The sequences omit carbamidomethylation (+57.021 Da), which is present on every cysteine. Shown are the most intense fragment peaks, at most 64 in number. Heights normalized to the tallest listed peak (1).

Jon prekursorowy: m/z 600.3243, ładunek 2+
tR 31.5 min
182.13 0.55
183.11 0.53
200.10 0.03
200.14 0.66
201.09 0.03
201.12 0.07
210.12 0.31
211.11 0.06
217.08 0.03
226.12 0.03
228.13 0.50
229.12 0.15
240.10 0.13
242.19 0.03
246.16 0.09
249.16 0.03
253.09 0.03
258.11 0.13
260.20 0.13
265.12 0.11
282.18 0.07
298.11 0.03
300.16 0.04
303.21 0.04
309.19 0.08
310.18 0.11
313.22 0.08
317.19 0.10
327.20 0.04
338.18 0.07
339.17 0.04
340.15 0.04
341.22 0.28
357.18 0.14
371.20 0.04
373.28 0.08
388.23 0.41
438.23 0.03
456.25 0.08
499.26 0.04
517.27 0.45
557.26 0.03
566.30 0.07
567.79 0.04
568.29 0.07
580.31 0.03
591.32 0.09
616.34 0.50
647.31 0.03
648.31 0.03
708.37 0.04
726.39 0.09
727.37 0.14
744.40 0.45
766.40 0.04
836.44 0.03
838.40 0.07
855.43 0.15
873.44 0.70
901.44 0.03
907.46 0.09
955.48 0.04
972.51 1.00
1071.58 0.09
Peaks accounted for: 246.16 is y2 +AR; 317.19 is y3 +A; 388.23 is y4 +A; 517.27 is y5 +E; 616.34 is y6 +V; 744.40 is y7 +Q; 873.44 is y8 +E; 972.51 is y9 +V; 1071.58 is y10 +V; 228.13 is b2 +QV; 327.20 is b3 +V; 456.25 is b4 +E; 300.16 is y3-NH3; 499.26 is y5-H2O; 726.39 is y7-H2O; 727.37 is y7-NH3; 855.43 is y8-H2O; 955.48 is y9-NH3; 210.12 is b2-H2O; 211.11 is b2-NH3; 309.19 is b3-H2O; 310.18 is b3-NH3; 438.23 is b4-H2O; 566.30 is b5-H2O; 200.14 is a2; 591.32 is precursor-H2O++; 201.09 is internal-EA; 240.10 is internal-EQ-H2O; 258.11 is internal-EQ; 339.17 is internal-VEQ-H2O; 357.18 is internal-VEQ
Call: QVVEQVEAAAR
Estimated confidence: 99%
Modified residues: none
Error: +2.9 ppm
Share of listed intensity explained: 70%
Bond coverage: 9 of 10
Species: Leishmania mexicana
Neutral mass: 1198.634 Da
Stretches of unproven order: A10-R11

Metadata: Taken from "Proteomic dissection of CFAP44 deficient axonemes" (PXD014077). Source species: Leishmania mexicana MHOM/GT/2001/U1103. Sample details: strain: MHOM/GT/2001/U1103 Cas9 T7; material: flagellar skeletons (axonemes) of promastigotes; genotype: parental (Cas9 T7); extract: detergent- and salt-insoluble flagellar skeleton fraction. Protease: trypsin. Instrument = Q Exactive; fragmentation = HCD.